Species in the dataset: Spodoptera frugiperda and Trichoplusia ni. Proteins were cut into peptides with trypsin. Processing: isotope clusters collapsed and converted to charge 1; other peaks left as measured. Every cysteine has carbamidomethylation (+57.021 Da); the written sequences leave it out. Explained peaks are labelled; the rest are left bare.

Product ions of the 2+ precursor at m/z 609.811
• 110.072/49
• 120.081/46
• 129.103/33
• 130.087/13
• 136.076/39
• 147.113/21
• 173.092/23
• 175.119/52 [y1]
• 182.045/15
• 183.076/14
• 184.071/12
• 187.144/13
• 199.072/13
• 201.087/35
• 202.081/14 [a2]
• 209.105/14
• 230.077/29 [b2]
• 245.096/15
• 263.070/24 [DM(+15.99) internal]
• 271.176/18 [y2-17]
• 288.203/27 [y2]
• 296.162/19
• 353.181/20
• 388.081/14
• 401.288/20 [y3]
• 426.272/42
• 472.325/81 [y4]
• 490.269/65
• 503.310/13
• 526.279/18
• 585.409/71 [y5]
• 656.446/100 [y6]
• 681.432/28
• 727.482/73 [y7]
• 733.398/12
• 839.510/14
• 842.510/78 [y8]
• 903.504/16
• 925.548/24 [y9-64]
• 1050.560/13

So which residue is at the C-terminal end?
That is arginine (R).

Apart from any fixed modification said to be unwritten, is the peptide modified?
Yes. What should be reported: oxidation on M3.

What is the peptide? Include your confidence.
NDM(+15.99)DAAIAILR (99%)